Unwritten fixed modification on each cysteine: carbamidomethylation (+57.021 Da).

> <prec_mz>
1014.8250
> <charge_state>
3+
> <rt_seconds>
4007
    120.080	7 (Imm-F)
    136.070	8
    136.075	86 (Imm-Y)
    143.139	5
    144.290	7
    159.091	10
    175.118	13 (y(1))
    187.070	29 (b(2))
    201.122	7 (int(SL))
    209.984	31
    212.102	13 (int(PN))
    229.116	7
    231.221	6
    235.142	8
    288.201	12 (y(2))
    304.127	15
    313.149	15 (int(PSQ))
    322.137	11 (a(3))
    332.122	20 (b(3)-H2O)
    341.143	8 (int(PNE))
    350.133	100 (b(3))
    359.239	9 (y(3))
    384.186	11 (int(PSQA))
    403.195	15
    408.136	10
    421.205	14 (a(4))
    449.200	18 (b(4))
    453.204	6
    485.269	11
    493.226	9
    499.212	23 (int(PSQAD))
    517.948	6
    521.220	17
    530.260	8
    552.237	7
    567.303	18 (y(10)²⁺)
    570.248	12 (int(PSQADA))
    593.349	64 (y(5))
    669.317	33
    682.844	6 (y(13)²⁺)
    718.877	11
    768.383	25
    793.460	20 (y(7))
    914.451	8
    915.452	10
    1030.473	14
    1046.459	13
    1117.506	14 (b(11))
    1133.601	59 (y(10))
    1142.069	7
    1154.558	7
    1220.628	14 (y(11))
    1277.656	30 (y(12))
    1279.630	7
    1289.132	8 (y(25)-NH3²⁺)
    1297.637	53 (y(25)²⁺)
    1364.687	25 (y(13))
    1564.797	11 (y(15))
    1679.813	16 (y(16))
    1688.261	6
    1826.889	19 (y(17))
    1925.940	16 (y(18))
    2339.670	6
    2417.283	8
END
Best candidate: EGYVPSQADAVVFDSLSGSPNESLPHALR
Certainty: very likely, 90%
Alternatives: none
Molecular formula: C133H204N36O46
Calculated mass: 3041.4730 Da
Error: -6.5 ppm
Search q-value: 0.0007
Source protein: Elongation factor 1-beta (LOC116294457, A0A6P8HZ19)
Protein positions: 26-54
Observed mass: 3041.453 Da
Cleavage: one end was not made by the enzyme

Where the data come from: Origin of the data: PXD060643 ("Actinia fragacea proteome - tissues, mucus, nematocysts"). The specimen is from Actinia fragacea. Sample conditions: extract: SDT buffer protein extract, trypsin digest. Enzyme: trypsin. The measurements were made on Q Exactive HF.